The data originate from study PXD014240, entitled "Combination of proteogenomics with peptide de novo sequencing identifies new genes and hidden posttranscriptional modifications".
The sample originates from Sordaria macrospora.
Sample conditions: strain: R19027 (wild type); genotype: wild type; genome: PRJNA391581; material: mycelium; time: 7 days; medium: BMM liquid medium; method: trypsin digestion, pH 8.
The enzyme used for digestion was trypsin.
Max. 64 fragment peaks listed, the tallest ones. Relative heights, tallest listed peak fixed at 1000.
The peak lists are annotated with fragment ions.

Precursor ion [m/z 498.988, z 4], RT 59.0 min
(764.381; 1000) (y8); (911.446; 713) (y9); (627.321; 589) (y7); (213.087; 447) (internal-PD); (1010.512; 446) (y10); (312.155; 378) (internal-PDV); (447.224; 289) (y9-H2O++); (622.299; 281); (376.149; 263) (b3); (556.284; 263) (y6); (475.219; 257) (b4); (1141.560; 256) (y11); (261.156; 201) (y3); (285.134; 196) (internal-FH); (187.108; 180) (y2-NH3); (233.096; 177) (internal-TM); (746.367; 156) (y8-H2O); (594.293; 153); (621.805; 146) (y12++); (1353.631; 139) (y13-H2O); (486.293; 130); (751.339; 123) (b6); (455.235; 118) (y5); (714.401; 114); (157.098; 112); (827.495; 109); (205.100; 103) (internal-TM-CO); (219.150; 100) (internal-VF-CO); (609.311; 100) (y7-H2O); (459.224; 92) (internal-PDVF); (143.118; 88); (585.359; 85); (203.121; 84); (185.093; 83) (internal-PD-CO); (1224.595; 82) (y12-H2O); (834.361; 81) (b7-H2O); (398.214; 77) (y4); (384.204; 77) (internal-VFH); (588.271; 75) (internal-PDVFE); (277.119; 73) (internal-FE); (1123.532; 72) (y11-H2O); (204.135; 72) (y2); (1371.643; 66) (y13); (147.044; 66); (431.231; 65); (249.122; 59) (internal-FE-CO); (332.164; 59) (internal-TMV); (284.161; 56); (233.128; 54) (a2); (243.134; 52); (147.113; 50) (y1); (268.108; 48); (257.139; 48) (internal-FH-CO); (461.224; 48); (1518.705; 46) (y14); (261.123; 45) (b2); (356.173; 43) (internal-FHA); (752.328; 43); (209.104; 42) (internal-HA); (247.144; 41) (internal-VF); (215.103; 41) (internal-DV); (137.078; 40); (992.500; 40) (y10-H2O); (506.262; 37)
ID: YPDVFETMVFHATGHGGK, probability 99%
Mods: none; Calculated mass: 1991.9200 Da; Cleavages seen: 16 of 17; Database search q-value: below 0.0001; Source protein: Uncharacterized protein (SMACR_01553, A0A8S9A366); Species: Sordaria macrospora; Measured neutral mass: 1991.923 Da; Residues the ladder does not order: Y1-P2